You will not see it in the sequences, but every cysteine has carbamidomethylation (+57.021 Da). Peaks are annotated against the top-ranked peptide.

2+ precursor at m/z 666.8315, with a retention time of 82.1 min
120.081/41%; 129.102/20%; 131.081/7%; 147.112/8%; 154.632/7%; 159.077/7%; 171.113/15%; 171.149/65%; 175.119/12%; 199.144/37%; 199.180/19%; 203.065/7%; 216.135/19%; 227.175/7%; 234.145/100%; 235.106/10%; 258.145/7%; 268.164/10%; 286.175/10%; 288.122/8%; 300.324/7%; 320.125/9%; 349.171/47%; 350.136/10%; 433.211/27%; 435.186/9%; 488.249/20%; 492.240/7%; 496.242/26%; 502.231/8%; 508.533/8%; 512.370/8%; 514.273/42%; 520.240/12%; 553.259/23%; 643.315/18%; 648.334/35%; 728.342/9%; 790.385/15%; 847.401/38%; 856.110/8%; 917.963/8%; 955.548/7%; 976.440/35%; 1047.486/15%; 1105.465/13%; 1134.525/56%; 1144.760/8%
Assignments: 175.119 (y1); 514.273 (y4); 643.315 (y5); 790.385 (y6); 847.401 (y7); 976.440 (y8); 1047.486 (y9); 1134.525 (y10); 199.144 (b2); 286.175 (b3); 268.164 (b3-H2O); 171.149 (a2); 131.081 (SA-CO internal); 159.077 (SA internal); 258.145 (VSA internal); 120.081 (imm(F))
Proposed peptide: VVSAEGFEPNQR
P(correct): 99%
Error: +1.1 ppm; Intensity explained: 44%; Bonds covered: 8 of 11; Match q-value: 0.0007; Protein match: Large ribosomal subunit protein uL3c (LOC112284030, A0A2K1KHG4); Position in protein: 171-182

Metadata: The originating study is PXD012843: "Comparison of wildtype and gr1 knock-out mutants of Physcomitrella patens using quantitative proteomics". Sampled organism(s): Physcomitrium patens. enzyme=trypsin. The instrument was Q Exactive, and the fragmentation method was HCD.